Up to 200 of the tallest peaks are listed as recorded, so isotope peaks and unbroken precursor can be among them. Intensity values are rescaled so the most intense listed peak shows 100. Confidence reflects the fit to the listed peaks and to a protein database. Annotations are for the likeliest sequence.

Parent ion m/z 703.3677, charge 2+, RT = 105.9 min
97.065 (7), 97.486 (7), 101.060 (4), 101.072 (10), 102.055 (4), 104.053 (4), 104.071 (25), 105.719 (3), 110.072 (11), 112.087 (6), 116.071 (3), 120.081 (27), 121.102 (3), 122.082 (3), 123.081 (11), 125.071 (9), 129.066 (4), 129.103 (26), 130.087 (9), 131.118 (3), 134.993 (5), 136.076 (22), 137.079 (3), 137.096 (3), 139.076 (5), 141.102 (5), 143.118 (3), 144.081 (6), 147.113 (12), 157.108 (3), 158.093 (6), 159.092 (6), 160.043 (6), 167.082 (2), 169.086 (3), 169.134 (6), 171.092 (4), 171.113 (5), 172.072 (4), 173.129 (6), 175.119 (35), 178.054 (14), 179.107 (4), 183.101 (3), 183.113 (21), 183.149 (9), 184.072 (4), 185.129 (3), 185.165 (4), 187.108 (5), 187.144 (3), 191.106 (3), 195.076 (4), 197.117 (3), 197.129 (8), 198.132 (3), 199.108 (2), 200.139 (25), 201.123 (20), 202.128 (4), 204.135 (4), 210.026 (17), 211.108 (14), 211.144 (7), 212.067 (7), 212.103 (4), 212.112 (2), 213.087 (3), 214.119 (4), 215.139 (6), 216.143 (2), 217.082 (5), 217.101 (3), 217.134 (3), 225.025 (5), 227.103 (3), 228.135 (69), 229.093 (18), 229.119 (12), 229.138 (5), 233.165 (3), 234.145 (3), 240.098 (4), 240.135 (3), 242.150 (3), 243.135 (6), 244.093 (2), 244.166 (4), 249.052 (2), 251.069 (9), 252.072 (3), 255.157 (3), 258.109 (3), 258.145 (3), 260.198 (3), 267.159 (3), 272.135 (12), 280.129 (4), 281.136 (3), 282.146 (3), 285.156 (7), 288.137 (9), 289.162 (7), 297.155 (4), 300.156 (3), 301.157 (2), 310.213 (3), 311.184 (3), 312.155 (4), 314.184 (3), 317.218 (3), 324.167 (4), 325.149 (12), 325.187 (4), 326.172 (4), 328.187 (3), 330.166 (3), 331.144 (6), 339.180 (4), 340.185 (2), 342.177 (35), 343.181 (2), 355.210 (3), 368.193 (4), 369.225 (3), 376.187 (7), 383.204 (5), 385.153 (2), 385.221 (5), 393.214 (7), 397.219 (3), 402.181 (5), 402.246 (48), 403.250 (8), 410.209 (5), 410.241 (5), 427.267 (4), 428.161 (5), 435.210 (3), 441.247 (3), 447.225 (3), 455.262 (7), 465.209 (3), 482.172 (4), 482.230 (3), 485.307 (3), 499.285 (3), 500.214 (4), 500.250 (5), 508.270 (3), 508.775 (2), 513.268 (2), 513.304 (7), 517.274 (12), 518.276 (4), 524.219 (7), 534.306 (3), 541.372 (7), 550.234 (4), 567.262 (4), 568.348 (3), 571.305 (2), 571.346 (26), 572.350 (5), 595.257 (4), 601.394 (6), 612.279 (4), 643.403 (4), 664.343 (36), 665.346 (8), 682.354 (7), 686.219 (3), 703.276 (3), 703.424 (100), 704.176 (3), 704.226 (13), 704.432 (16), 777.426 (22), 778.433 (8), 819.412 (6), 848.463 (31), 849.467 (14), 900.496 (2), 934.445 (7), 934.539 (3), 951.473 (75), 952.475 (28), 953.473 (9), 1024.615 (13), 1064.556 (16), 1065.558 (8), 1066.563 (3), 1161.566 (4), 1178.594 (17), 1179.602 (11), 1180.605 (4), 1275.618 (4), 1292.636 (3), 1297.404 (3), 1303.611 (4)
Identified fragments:
951.473  y8
228.135  b2
402.246  y3
664.343  y5
342.177  b3
175.119  y1
848.463  y7
952.475  y8 isotope
120.081  imm. F
200.139  a2
777.426  y6
201.123  internal DI-CO
229.093  internal NN
1178.594  y10
1064.556  y9
849.467  y7 isotope
211.108  b2-NH3
229.119  internal DI
325.149  b3-NH3
517.274  y4
272.135  y2-NH3
1179.602  y10 isotope
953.473  y8 2nd isotope
288.137  internal LCA
778.433  y6 isotope
403.250  y3 isotope
1065.558  y9 isotope
665.346  y5 isotope
289.162  y2
455.262  b4
934.445  y8-NH3
376.187  internal IFD
112.087  imm. R-NH3
331.144  internal NLC
158.093  y1-NH3
402.181  internal NLCA
229.138  b2 isotope
500.250  y4-NH3
385.221  y3-NH3
202.128  internal DI-CO isotope
1161.566  y10-NH3
518.276  y4 isotope
324.167  b3-H2O
1180.605  y10 2nd isotope
612.279  b6-NH3
427.267  a4
1275.618  y11-NH3
1066.563  y9 2nd isotope
447.225  internal AIFD
217.101  internal LC
1292.636  y11
314.184  a3
185.129  internal AI
157.108  y1-H2O
435.210  internal CAIF
343.181  b3 isotope
First choice: LNNLCAIFDINR
Match probability: 0.99
Modifications: none
Theoretical neutral mass: 1404.7184 Da
Backbone bonds with an ion: 11 of 11
Precursor neutral mass: 1404.721 Da

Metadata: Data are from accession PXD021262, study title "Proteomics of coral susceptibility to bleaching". Recorded for this sample: organism: Montipora capitata; material: coral tissue and skeletal matrix. Peptides were produced with trypsin as the protease. Recorded with HCD fragmentation (instrument: Q Exactive).